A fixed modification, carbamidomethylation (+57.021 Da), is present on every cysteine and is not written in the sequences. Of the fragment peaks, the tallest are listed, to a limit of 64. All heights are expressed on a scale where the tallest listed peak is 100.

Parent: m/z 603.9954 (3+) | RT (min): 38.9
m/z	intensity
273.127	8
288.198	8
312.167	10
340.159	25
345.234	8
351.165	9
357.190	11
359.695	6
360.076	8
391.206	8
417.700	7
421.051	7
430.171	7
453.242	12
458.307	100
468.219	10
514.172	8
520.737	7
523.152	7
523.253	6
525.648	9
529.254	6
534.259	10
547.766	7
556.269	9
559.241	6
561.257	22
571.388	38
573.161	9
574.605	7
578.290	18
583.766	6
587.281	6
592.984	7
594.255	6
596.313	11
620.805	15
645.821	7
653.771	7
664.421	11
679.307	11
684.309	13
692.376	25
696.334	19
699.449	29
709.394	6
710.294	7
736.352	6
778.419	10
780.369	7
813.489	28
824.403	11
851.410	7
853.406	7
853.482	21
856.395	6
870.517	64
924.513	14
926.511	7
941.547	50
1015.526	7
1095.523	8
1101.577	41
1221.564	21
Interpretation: QKPNQICAGNQIGIIR
Match probability: 0.99
Mods: only the fixed ones | Monoisotopic mass: 1808.9679 Da | Bonds covered: 9 of 15 | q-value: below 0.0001 | Measured neutral mass: 1808.964 Da | Order not fixed by the main ion series: Q1-Q5, G13-I14, I15-R16
Ions assigned:
- y2, 288.198
- y4, 458.307
- y5, 571.388
- y6, 699.449
- y7, 813.489
- y8, 870.517
- y9, 941.547
- y10, 1101.577
- b5, 596.313
- b6, 709.394
- b10²⁺, 556.269
- y8-NH3, 853.482
- y9-NH3, 924.513
- b6-NH3, 692.376
- b7-H2O, 851.410
- b11-H2O, 1221.564
- b13-H2O²⁺, 696.334
- internal PNQ, 340.159
- internal PNQI, 453.242
- internal PNQICA, 684.309

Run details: Digestion was done with trypsin. Data acquired on timsTOF Pro.